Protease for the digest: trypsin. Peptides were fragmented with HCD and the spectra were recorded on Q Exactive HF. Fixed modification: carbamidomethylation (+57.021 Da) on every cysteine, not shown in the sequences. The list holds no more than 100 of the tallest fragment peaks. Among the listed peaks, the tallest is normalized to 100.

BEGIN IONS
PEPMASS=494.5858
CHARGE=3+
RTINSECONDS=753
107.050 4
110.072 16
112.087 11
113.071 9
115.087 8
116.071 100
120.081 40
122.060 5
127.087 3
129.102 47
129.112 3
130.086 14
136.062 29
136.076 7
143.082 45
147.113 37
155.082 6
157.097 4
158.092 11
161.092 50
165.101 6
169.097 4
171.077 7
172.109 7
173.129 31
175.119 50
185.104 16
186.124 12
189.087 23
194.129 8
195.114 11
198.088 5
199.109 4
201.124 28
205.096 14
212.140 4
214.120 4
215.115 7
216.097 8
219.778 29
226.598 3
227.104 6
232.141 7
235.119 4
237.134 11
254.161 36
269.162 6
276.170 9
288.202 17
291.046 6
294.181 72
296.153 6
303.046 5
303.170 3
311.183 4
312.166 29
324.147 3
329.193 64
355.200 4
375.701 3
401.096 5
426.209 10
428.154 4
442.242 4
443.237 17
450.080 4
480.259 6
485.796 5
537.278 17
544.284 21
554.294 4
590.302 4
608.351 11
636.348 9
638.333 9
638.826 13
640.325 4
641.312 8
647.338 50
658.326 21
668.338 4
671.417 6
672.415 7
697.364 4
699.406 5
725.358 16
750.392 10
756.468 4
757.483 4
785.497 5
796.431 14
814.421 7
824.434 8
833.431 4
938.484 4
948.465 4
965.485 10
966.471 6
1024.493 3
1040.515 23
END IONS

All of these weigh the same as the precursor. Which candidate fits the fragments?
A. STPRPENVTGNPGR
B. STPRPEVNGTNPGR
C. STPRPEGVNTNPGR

Option C, STPRPEGVNTNPGR. Compare the matched b and y ions: 11 for A, 13 for B and 15 for C.

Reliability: almost certain, 99%
Peak identities: y1 = 175.119; y2 = 232.141; y3 = 329.193; y3++ = 165.101; y4 = 443.237; y5 = 544.284; y6 = 658.326; y8 = 814.421; y10 = 1040.515; y12++ = 647.338; b2 = 189.087; b4 = 442.242; b6 = 668.338; b7 = 725.358; b8 = 824.434; y1-NH3 = 158.092; y2-NH3 = 215.115; y3-H2O = 311.183; y3-NH3 = 312.166; y4-NH3 = 426.209; y6-H2O = 640.325; y11-NH3++ = 590.302; y12-H2O++ = 638.333; y12-NH3++ = 638.826; b2-H2O = 171.077; a2 = 161.092; a7 = 697.364; a8 = 796.431; int. PRPE = 480.259; int. PRPEG = 537.278; int. PRPEGV = 636.348; imm(R-NH3) = 112.087; imm(R) = 129.112